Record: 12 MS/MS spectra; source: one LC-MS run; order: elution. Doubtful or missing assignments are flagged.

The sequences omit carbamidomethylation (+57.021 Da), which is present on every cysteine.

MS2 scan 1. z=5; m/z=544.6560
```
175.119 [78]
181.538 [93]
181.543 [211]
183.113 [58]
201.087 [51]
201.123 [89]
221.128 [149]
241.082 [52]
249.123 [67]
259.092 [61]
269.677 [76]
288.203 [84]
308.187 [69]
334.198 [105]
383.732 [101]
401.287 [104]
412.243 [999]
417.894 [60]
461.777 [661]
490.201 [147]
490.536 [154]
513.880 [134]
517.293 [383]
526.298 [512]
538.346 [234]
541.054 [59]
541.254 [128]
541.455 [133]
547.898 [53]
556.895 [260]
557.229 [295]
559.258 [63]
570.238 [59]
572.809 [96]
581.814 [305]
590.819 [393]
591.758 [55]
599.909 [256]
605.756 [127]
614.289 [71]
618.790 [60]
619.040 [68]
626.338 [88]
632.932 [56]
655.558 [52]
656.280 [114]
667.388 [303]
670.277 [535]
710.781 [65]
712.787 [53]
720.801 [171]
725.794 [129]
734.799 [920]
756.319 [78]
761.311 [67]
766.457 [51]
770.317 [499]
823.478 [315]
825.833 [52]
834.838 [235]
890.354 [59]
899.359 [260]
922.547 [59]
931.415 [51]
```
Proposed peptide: no peptide assigned

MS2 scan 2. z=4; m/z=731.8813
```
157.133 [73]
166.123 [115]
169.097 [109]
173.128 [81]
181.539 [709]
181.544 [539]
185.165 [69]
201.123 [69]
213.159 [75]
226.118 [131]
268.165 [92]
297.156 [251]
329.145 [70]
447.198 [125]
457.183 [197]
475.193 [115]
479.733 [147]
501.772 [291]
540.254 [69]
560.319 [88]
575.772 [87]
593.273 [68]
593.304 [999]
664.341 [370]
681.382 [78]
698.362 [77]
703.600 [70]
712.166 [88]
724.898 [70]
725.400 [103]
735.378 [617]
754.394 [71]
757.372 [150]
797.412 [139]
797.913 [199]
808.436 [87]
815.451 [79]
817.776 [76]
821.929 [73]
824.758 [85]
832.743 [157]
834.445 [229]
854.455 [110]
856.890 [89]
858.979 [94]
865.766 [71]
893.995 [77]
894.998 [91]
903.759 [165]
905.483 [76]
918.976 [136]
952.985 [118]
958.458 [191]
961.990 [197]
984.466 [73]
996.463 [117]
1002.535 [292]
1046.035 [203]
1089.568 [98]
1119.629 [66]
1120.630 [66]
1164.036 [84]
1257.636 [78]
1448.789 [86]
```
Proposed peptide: GGSSWPGYVRPLPPAAIESPAVAAPAYSR
Probability: 90%
Other candidates: none
Matched intensity: 48%; Backbone bonds with an ion: 10 of 28; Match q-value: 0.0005; Order taken from the database: G1-W5, P6-L12, P13-A16, I17-E18, P25-R29
Marked peaks:
internal PA: 169.097
internal PAV: 268.165
y5++: 297.156
a5: 447.198
b5-H2O: 457.183
b5: 475.193
y10++: 501.772
y5: 593.304
y6: 664.341
y7: 735.378
b16++: 797.412
b16++ isotope: 797.913
y8: 834.445
y9: 905.483
b19-H2O++: 952.985
b19++: 961.990
y10: 1002.535
b21++: 1046.035
y11: 1089.568
b12: 1257.636

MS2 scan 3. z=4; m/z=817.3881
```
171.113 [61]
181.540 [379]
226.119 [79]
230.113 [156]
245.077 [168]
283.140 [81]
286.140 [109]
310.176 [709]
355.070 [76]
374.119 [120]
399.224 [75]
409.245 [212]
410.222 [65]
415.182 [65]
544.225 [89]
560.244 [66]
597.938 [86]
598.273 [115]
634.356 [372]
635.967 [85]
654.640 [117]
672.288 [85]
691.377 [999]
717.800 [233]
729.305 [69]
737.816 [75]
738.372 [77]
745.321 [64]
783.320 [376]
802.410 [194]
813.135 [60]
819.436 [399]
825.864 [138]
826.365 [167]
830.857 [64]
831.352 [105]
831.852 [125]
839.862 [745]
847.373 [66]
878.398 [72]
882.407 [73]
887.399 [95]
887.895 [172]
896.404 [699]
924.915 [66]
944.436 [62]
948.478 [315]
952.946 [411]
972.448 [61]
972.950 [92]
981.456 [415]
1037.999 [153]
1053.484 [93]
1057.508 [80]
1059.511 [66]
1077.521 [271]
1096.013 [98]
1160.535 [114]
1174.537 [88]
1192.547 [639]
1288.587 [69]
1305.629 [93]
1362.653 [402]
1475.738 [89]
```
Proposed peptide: TQNAEM[Oxidation]RPLGCCMILIGIDEEQGPQVYK
Probability: 99%
Other candidates: none
Matched intensity: 82%; Backbone bonds with an ion: 17 of 27; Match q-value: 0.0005; Order taken from the database: T1-Q2, N3-R7, P8-L9, G10-C12, P24-Q25, Y27-K28
Marked peaks:
internal LG: 171.113
internal PQ: 226.119
b2: 230.113
internal DE: 245.077
internal QGP: 283.140
internal GID: 286.140
y2: 310.176
internal DEE: 374.119
internal IGID: 399.224
y3: 409.245
y7++: 410.222
b7-H2O++: 415.182
y5: 634.356
y6: 691.377
b12++: 717.800
y13++: 738.372
b13++: 783.320
y7-NH3: 802.410
parent-NH3++++: 813.135
y7: 819.436
b14-H2O++: 830.857
b14-NH3++: 831.352
b14-NH3++ isotope: 831.852
b14++: 839.862
b7: 847.373
b15-H2O++: 887.399
b15-NH3++: 887.895
b15++: 896.404
y8: 948.478
b16++: 952.946
b17-H2O++: 972.448
b17-NH3++: 972.950
b17++: 981.456
b18++: 1037.999
b9: 1057.508
y9-H2O: 1059.511
y9: 1077.521
y10-H2O: 1174.537
y10: 1192.547
b22++: 1288.587
y11: 1305.629
y12: 1362.653
y13: 1475.738

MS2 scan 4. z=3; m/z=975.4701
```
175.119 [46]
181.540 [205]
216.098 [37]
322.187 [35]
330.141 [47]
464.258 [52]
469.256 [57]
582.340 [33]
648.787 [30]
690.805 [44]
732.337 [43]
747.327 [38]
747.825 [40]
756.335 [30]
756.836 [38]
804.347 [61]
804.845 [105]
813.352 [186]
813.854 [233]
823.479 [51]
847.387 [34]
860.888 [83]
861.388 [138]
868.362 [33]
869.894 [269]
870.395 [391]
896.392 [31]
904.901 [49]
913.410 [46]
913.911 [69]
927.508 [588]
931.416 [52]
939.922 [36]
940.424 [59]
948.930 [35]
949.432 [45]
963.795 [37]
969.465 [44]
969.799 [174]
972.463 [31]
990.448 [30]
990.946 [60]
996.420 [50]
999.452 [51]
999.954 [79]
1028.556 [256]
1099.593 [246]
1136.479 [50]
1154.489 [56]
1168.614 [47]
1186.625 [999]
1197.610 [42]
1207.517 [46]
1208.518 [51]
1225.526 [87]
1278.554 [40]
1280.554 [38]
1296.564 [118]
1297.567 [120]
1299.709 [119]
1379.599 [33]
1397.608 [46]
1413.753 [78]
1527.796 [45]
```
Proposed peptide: EVDVHQCQGTAATNNISATPTFLFFR
Probability: 99%
Other candidates: none
Matched intensity: 91%; Backbone bonds with an ion: 16 of 25; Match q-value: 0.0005; Order taken from the database: E1-C7, G9-T10, P20-F22
Marked peaks:
y1: 175.119
internal TN: 216.098
y2: 322.187
internal TNN: 330.141
y7++: 464.258
y3: 469.256
y4: 582.340
b12++: 648.787
b14-H2O++: 747.327
b14-H2O++ isotope: 747.825
b14++: 756.335
b14++ isotope: 756.836
b15-H2O++: 804.347
b15-NH3++: 804.845
b15++: 813.352
b15++ isotope: 813.854
b16-H2O++: 860.888
b16-NH3++: 861.388
b7: 868.362
b16++: 869.894
b16++ isotope: 870.395
b17-NH3++: 904.901
b17++: 913.410
b17++ isotope: 913.911
y7: 927.508
b18-H2O++: 939.922
b18-NH3++: 940.424
b18++: 948.930
b18++ isotope: 949.432
parent-H2O+++: 969.465
parent-NH3+++: 969.799
b19-H2O++: 990.448
b19-NH3++: 990.946
b8: 996.420
b19++: 999.452
b19++ isotope: 999.954
y8: 1028.556
y9: 1099.593
b10-H2O: 1136.479
b10: 1154.489
y10-H2O: 1168.614
y10: 1186.625
b11-H2O: 1207.517
b11-H2O isotope: 1208.518
b11: 1225.526
b12-H2O: 1278.554
b12: 1296.564
b12 isotope: 1297.567
y11: 1299.709
b13-H2O: 1379.599
b13: 1397.608
y12: 1413.753
y13: 1527.796

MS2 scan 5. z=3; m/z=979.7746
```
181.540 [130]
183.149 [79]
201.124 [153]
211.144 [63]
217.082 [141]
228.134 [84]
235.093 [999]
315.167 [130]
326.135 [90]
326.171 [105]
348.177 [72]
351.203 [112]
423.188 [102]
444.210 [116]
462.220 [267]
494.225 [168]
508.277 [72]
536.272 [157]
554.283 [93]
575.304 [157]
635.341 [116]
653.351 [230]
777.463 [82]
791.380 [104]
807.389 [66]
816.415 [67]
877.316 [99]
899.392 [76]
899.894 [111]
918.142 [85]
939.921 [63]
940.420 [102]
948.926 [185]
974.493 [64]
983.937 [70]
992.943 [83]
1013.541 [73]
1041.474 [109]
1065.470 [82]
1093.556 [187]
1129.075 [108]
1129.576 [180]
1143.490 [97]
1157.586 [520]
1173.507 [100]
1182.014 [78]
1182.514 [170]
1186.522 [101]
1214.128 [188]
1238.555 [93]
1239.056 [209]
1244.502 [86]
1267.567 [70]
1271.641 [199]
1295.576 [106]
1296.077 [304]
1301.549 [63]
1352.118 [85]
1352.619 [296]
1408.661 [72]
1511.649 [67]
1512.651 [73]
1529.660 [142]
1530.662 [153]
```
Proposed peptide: EVDPLVYNMSHEDPGNVSYSEIGGLSE
Probability: 90%
Other candidates: none
Matched intensity: 65%; Backbone bonds with an ion: 11 of 26; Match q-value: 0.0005; Order taken from the database: E1-L5, N8-D13, P14-N16, S18-Y19, S20-E21, S26-E27
Marked peaks:
internal PL-CO: 183.149
a2: 201.124
internal PL: 211.144
y2-H2O: 217.082
internal IGG: 228.134
y2: 235.093
internal GGLS: 315.167
b3-H2O: 326.135
internal DPL: 326.171
y3: 348.177
b4-H2O: 423.188
y5-H2O: 444.210
y5: 462.220
b5-H2O: 536.272
b5: 554.283
y6: 575.304
b6-H2O: 635.341
b6: 653.351
y8: 791.380
b7: 816.415
b16++: 899.392
b16++ isotope: 899.894
b17-H2O++: 939.921
b17-NH3++: 940.420
b17++: 948.926
b18-NH3++: 983.937
y10: 1041.474
b19-NH3++: 1065.470
b21-NH3++: 1173.507
b21++: 1182.014
b21++ isotope: 1182.514
b22++: 1238.555
b22++ isotope: 1239.056
b24++: 1295.576
b24++ isotope: 1296.077
b25++: 1352.118
y14: 1408.661
b13-H2O: 1511.649
b13-H2O isotope: 1512.651
b13: 1529.660
b13 isotope: 1530.662

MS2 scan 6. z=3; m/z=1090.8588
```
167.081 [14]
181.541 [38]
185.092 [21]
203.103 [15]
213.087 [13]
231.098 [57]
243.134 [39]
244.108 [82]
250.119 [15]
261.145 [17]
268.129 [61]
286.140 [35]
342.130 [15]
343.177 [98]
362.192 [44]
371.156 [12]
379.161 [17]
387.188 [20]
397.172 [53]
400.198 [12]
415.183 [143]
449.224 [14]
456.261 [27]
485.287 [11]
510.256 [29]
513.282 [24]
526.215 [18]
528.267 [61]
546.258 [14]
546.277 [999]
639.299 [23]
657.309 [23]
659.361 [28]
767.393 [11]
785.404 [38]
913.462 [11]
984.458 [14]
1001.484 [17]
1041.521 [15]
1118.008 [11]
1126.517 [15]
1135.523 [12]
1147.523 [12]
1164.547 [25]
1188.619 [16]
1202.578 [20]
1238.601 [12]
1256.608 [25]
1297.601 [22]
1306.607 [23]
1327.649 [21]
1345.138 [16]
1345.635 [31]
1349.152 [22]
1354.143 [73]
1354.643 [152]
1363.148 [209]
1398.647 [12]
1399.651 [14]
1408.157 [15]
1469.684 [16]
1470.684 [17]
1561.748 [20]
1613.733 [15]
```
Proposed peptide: GWVLGPNNYYSFASQQQKPEDTTIPSTEL
Probability: 99%
Other candidates: none
Matched intensity: 82%; Backbone bonds with an ion: 14 of 28; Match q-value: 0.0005; Order taken from the database: G1-W2, P6-Y9, S11-F12, S14-K18, P19-T23, E28-L29
Marked peaks:
internal PS-H2O: 167.081
internal PS: 185.092
internal TT: 203.103
internal TE-H2O: 213.087
internal TE: 231.098
y2-H2O: 243.134
b2: 244.108
y2: 261.145
internal PST-H2O: 268.129
internal PST: 286.140
internal PED: 342.130
b3: 343.177
y3: 362.192
internal PSTE: 415.183
y4: 449.224
b4: 456.261
a5: 485.287
b5: 513.282
y5-H2O: 528.267
y5: 546.277
internal PEDTTI: 657.309
y6: 659.361
b9-NH3: 984.458
b9: 1001.484
b10-NH3: 1147.523
b10: 1164.547
y11: 1202.578
b23-H2O++: 1297.601
b23++: 1306.607
b24-H2O++: 1354.143
b24-NH3++: 1354.643
b24++: 1363.148
b12: 1398.647
y25-NH3++: 1399.651
y25++: 1408.157
b13: 1469.684
b13 isotope: 1470.684

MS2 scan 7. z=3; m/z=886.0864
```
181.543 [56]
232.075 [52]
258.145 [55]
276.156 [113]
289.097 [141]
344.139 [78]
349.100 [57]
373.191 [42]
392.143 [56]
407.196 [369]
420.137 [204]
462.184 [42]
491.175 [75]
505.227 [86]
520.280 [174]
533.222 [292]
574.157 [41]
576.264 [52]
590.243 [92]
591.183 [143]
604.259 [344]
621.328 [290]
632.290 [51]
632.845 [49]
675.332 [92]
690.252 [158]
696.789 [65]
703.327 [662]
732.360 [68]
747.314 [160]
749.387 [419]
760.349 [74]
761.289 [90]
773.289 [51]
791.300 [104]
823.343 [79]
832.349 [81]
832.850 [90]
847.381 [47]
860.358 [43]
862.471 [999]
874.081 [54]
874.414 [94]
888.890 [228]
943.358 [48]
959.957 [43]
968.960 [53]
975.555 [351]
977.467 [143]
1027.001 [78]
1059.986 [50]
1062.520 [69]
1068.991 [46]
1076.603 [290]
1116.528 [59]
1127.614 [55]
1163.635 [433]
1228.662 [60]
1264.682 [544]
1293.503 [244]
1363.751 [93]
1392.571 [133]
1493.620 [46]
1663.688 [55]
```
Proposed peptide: ACGMIAVGSCNGDVTSTILQTIMEK
Probability: 99%
Other candidates: none
Matched intensity: 77%; Backbone bonds with an ion: 19 of 24; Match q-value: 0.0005; Order taken from the database: A1-C2, C10-D13, E24-K25
Marked peaks:
b2: 232.075
y2-H2O: 258.145
y2: 276.156
b3: 289.097
internal CGM: 349.100
internal GMIA: 373.191
a4: 392.143
y3: 407.196
b4: 420.137
internal CGMI: 462.184
a5: 505.227
y4: 520.280
b5: 533.222
a6: 576.264
b6: 604.259
y5: 621.328
y11++: 632.845
a7: 675.332
b7: 703.327
y6-NH3: 732.360
y6: 749.387
b8: 760.349
b9: 847.381
y7: 862.471
y18-NH3++: 968.960
y8: 975.555
y18++: 977.467
y19++: 1027.001
y20++: 1062.520
y9: 1076.603
y10: 1163.635
y11: 1264.682
b13: 1293.503
y12: 1363.751
b14: 1392.571
b15: 1493.620
b17-H2O: 1663.688

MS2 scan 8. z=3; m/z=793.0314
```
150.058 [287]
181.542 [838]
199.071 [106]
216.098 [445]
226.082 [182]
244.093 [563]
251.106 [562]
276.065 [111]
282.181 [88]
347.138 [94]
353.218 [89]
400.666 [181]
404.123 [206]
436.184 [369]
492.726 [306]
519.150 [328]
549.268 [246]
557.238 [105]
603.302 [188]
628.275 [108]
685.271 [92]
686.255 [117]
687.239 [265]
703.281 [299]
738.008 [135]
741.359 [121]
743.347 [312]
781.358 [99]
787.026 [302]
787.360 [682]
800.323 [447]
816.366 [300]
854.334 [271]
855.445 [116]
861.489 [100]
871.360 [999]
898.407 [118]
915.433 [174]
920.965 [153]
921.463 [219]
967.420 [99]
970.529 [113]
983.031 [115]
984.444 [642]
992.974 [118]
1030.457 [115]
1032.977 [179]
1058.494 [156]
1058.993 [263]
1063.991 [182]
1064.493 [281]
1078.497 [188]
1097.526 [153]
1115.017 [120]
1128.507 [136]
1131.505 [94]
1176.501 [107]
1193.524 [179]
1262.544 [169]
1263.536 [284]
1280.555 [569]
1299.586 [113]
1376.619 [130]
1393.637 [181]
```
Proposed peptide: NECDPALALLSDYVLHNSNTM
Probability: 99%
Other candidates: none
Matched intensity: 72%; Backbone bonds with an ion: 15 of 20; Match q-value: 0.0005; Order taken from the database: N1-E2, P5-A6, H16-N19
Marked peaks:
y1: 150.058
a2: 216.098
b2-H2O: 226.082
b2: 244.093
y2: 251.106
internal CD: 276.065
internal PAL: 282.181
y3-H2O: 347.138
internal PALA: 353.218
b3: 404.123
b4: 519.150
y6-H2O: 685.271
y6-NH3: 686.255
b6: 687.239
y6: 703.281
parent-H2O+++: 787.026
parent-NH3+++: 787.360
b7: 800.323
y7: 816.366
b8-NH3: 854.334
b8: 871.360
y8-NH3: 898.407
y8: 915.433
y17-H2O++: 920.965
y17-NH3++: 921.463
b9-NH3: 967.420
b9: 984.444
y19-H2O++: 1058.494
y19-NH3++: 1058.993
b19++: 1063.991
b19++ isotope: 1064.493
y9: 1078.497
b10: 1097.526
y10-NH3: 1176.501
y10: 1193.524
y11-H2O: 1262.544
y11-NH3: 1263.536
y11: 1280.555
b12: 1299.586
y12-NH3: 1376.619
y12: 1393.637

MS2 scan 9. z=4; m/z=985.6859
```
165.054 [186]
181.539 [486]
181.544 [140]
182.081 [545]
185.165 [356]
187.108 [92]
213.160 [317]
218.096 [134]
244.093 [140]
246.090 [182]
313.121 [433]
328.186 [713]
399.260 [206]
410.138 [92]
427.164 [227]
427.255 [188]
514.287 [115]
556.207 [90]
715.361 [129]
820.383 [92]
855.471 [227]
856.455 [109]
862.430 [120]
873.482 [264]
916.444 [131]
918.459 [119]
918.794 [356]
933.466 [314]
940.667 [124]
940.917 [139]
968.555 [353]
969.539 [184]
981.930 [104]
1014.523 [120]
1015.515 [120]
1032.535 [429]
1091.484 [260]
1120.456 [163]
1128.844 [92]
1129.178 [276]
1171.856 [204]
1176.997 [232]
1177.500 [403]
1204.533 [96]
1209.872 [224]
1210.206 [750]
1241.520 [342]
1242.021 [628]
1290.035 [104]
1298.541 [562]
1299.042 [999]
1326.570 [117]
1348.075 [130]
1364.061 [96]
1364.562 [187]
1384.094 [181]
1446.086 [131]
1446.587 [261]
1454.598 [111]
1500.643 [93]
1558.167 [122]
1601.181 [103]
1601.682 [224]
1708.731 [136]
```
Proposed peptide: VLDVSNSFAVPFDEDDKDDSVWFLDHDYLENMY
Probability: 90%
Other candidates: none
Matched intensity: 44%; Backbone bonds with an ion: 12 of 32; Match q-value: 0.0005; Order taken from the database: V1-L2, N6-S7, P11-L29
Marked peaks:
y1: 182.081
a2: 185.165
b2: 213.160
y2: 313.121
b3: 328.186
a4: 399.260
y3-NH3: 410.138
y3: 427.164
b4: 427.255
b5: 514.287
y4: 556.207
b7: 715.361
b8: 862.430
b9-NH3: 916.444
b9: 933.466
b10-H2O: 1014.523
b10-NH3: 1015.515
b10: 1032.535
b29+++: 1128.844
b29+++ isotope: 1129.178
b30+++: 1171.856
b31+++: 1209.872
b31+++ isotope: 1210.206
y23-NH3++: 1446.086
y23-NH3++ isotope: 1446.587
y23++: 1454.598

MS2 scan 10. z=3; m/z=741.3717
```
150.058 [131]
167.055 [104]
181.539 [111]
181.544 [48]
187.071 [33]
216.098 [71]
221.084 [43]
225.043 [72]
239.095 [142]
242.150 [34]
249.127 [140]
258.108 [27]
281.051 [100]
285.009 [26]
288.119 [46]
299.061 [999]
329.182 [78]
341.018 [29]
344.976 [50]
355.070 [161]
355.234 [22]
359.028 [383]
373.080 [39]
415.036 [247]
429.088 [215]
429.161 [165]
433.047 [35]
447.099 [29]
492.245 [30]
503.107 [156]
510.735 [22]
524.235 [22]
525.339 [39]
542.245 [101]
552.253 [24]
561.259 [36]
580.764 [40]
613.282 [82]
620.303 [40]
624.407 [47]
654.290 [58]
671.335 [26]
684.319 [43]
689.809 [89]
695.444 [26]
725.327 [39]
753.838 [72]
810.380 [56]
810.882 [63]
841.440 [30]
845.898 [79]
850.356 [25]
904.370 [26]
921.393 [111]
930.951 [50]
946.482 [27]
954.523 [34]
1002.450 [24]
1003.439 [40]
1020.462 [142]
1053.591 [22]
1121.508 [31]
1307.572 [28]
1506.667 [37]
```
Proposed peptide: TNLYQDDAVTGEAAGLALGLVM
Probability: 99%
Other candidates: none
Matched intensity: 18%; Backbone bonds with an ion: 12 of 21; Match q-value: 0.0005; Order taken from the database: T1-N2, G11-E12, A13-G15, L16-L20
Marked peaks:
y1: 150.058
b2: 216.098
y2: 249.127
b3: 329.182
b4: 492.245
b5: 620.303
b7: 850.356
b8-NH3: 904.370
b8: 921.393
b9-H2O: 1002.450
b9-NH3: 1003.439
b9: 1020.462
b10: 1121.508
b12: 1307.572
b15: 1506.667

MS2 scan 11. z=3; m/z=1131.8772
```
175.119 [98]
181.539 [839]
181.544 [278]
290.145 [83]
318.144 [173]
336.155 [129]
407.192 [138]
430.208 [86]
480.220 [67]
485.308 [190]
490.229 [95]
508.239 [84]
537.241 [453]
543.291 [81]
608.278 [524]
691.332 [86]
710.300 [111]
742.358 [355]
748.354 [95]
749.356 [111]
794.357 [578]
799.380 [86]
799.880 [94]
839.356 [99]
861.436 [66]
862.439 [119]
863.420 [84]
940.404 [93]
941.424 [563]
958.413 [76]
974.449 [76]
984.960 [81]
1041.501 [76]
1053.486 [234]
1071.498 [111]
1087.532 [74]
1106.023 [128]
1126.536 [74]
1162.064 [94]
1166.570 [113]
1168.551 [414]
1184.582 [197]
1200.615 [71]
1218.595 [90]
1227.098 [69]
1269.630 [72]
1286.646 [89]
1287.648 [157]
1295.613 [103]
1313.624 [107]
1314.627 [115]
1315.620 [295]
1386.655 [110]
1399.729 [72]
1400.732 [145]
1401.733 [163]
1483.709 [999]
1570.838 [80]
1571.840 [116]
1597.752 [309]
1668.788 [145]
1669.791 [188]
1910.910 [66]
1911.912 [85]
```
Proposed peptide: ATYATSDFTLLELNNAANPAFNLFWAGW[Trp->Kynurenin]DR
Probability: 90%
Other candidates: none
Matched intensity: 69%; Backbone bonds with an ion: 21 of 29; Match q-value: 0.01; Order taken from the database: A1-Y3, S6-D7, F8-T9, L13-A16, N22-L23
Marked peaks:
y1: 175.119
y2: 290.145
b3-H2O: 318.144
b3: 336.155
b4: 407.192
internal NPAF: 430.208
y3: 480.220
b5-H2O: 490.229
b5: 508.239
y4: 537.241
internal PAFNL: 543.291
y5: 608.278
b7: 710.300
y12++: 742.358
y6: 794.357
y13++: 799.380
y13++ isotope: 799.880
b8-H2O: 839.356
b9-H2O: 940.404
y7: 941.424
b9: 958.413
b10-H2O: 1053.486
b10: 1071.498
y20++: 1162.064
b11-H2O: 1166.570
y9: 1168.551
b11: 1184.582
b12-H2O: 1295.613
b12: 1313.624
b12 isotope: 1314.627
y10: 1315.620
y11: 1386.655
y12: 1483.709
y13: 1597.752
y14: 1668.788
y14 isotope: 1669.791
b18: 1910.910
b18 isotope: 1911.912

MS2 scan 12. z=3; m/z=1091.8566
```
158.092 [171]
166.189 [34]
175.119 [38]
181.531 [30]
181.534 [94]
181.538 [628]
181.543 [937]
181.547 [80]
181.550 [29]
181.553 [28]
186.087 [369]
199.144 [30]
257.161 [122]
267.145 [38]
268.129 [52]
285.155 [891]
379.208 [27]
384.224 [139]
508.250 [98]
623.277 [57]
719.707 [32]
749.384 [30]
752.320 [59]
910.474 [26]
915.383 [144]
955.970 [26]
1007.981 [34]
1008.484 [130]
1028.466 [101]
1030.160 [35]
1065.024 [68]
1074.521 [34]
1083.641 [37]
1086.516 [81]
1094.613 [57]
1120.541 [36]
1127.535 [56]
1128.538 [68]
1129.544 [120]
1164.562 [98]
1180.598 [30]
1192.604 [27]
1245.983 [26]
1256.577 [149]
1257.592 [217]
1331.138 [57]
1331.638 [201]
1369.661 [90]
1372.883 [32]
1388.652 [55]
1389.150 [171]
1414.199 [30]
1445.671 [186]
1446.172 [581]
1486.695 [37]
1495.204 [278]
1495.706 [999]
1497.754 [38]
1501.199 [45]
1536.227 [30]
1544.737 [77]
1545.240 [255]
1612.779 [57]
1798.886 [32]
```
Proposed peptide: NAVVNDFWAEISESVDKIEVLYEDEGFR
Probability: 99%
Other candidates: none
Matched intensity: 56%; Backbone bonds with an ion: 21 of 27; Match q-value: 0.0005; Order taken from the database: N1-A2, A9-I11, S12-E13, S14-V15, G26-F27
Marked peaks:
a2: 158.092
y1: 175.119
b2: 186.087
internal VV: 199.144
a3: 257.161
b3-H2O: 267.145
b3-NH3: 268.129
b3: 285.155
y3: 379.208
b4: 384.224
y4: 508.250
y5: 623.277
y12++: 749.384
y6: 752.320
y7: 915.383
y17++: 1007.981
y8: 1028.466
y26+++: 1030.160
y19-NH3++: 1120.541
y9: 1127.535
y9 isotope: 1128.538
y20++: 1164.562
y10: 1256.577
y21++: 1257.592
y22++: 1331.138
y11: 1369.661
y23++: 1388.652
y23++ isotope: 1389.150
y24++: 1445.671
y24++ isotope: 1446.172
y25-NH3++: 1486.695
y25++: 1495.204
y12: 1497.754
y26-NH3++: 1536.227
y26++: 1544.737
y26++ isotope: 1545.240
y13: 1612.779
y15: 1798.886

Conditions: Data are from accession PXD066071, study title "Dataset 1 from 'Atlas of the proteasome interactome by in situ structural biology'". The sample material stems from Homo sapiens. In situ photo-crosslinking (SDA, UV) of HCT116 cells with a tagged proteasome subunit, followed by pull-down and crosslinking mass spectrometry to map proteasome interactions. These runs are size-exclusion fractions of enriched crosslinked peptides from the 26S proteasome, measured with a BoxCar method. Conditions of this sample: treatment: in situ SDA crosslinking with UV; fraction: SEC fraction 5. Peptides were produced with trypsin as the protease. Data acquired on Orbitrap Eclipse.